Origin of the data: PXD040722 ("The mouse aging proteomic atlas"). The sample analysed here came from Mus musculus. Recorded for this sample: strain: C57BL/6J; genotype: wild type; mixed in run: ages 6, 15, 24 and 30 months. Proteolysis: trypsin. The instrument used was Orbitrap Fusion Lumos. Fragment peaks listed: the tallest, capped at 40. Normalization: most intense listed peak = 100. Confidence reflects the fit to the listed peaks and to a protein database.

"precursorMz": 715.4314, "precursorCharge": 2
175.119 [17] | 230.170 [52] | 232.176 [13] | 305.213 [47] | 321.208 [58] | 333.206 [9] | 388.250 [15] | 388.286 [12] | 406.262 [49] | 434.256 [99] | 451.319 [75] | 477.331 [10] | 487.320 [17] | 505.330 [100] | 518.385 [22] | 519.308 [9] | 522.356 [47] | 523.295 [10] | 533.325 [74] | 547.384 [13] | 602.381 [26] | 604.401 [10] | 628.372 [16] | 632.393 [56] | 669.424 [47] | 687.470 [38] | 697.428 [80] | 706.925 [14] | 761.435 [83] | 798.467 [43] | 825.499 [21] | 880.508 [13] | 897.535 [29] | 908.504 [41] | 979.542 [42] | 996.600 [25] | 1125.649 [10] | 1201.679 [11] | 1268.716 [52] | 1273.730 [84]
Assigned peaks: y1+ +K[+304.2071] 451.319; y2+ +A 522.356; y3+ +F 669.424; y4+ +E 798.467; y5+ +V 897.535; y6+ +V 996.600; b1+ +[+304.2071]-E 434.256; b2+ +V 533.325; b3+ +V 632.393; b4+ +E 761.435; b5+ +F 908.504; b6+ +A 979.542; y5-NH3+ 880.508; a1+ 406.262; a2+ 505.330; a3+ 604.401; intact tag 305.213
Peptide candidates:
1) [+304.2071]-EVVEFAK[+304.2071], high, 99%
Mods: a TMTpro tag on the N-terminus and a TMTpro tag on K7 | Precursor error: +0.6 ppm | Explained intensity: 59% | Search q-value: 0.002